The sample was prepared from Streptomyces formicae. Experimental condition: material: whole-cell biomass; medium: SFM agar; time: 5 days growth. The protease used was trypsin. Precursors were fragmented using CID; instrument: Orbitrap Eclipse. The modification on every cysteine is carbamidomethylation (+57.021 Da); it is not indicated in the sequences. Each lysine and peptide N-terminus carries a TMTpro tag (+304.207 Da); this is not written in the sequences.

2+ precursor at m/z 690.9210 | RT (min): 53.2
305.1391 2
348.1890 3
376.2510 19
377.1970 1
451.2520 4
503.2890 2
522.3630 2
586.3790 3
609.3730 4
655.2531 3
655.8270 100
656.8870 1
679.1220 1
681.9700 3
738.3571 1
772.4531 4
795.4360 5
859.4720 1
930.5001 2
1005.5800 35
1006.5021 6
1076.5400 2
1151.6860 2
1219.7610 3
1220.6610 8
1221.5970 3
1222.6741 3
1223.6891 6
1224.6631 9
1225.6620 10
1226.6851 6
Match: APLGESAK (99%)
Mods: only the fixed ones | Intensity explained: 31% | Bond coverage: 5 of 7 | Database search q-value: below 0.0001 | Protein: Arginine repressor (argR, A0ABY3WU51) | Location: 99-106 | Species: Streptomyces formicae | Precursor neutral mass: 1379.827 Da | Stretches of unproven order: P2-L3, G4-E5
Ions assigned: b1+ = 376.2510, y7++ = 503.2890, y2+ = 522.3630, b3+ = 586.3790, y3+ = 609.3730, b5+ = 772.4531, y5+ = 795.4360, b6+ = 859.4720, b7+ = 930.5001, y7+ = 1005.5800